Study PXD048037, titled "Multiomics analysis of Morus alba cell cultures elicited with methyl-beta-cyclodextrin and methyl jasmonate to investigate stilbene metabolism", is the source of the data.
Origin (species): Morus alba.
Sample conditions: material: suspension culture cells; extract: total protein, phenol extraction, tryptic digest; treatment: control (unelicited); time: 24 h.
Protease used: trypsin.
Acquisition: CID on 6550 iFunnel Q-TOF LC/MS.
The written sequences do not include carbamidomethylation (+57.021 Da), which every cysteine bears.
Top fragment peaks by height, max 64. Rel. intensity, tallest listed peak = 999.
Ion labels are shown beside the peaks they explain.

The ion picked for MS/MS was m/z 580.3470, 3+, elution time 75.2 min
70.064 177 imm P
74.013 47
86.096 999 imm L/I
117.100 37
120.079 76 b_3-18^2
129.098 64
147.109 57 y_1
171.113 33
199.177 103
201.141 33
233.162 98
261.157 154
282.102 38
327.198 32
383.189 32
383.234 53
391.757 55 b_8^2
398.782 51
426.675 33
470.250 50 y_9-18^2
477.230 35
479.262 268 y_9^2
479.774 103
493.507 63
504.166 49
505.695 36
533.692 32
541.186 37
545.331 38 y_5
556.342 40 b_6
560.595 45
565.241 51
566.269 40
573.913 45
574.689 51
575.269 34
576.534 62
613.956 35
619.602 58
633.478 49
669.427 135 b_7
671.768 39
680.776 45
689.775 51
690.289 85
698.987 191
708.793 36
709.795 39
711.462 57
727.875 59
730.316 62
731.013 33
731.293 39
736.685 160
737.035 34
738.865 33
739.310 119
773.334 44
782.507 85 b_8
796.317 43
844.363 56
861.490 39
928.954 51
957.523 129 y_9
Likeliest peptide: AKGVSILLPTDVVIADK, probability 90%
Modifications: none; Chemical formula: C79H139N19O24; Monoisotopic mass: 1738.0240 Da; Precursor mass error: -2.8 ppm; Explained intensity: 42%; Protein match: Phosphoglycerate kinase (L484_003013, W9QWX1); Location: 260-276; Neutral mass: 1738.019 Da; Stretches of unproven order: A1-I6, P9-V12, V13-D16